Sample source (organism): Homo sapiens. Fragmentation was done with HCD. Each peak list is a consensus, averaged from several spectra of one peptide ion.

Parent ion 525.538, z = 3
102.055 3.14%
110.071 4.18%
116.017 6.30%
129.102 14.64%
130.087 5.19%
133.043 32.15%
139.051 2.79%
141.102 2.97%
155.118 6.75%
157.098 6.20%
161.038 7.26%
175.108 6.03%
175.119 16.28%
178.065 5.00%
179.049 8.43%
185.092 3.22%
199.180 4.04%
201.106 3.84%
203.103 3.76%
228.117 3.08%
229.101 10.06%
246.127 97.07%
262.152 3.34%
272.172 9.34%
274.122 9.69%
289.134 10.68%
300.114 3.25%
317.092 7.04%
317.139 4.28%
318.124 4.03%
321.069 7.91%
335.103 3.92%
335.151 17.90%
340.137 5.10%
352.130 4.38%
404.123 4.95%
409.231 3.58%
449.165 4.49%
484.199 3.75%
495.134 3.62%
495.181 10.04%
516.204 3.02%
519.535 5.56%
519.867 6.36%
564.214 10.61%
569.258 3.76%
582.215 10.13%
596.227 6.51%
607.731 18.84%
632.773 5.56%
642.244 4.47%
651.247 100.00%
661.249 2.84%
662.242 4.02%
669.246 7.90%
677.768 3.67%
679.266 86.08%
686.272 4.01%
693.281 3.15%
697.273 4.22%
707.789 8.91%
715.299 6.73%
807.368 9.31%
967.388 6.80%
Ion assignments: a1 (133.043), int PS-CO (157.098), y1 (175.119), int PS (185.092), a2 (246.127), b2 (274.122), int C[+57.0215]K (289.134), int SSC[+57.0215]-H2O (317.092), y2-H2O (317.139), y2-NH3 (318.124), int C[+57.0215]C[+57.0215] (321.069), int SSC[+57.0215] (335.103), y2 (335.151), y5^2+ (340.137), int C[+57.0215]C[+57.0215]K (449.165), y7^2+ (484.199), int SSC[+57.0215]C[+57.0215] (495.134), y3 (495.181), precursor-H2O^3+ (519.535), precursor-NH3^3+ (519.867), y8^2+ (564.214), y4 (582.215), y9^2+ (607.731), y10-H2O^2+ (642.244), y10^2+ (651.247), y5-H2O (661.249), y5-NH3 (662.242), y5 (679.266), y11^2+ (707.789), y6 (807.368), y7 (967.388)
Peptide: C[+57.0215]ISSC[+57.0215]C[+57.0215]KPSC[+57.0215]C[+57.0215]R, near certain, 99%
Modified residues: carbamidomethylation on C1, carbamidomethylation on C5, carbamidomethylation on C6, carbamidomethylation on C10 and carbamidomethylation on C11; Elemental formula: C57H99N21O21S5; Calculated mass: 1573.5928 Da; Intensity explained: 75%; Backbone bonds with an ion: 11 of 11; Order not shown by the fragments: none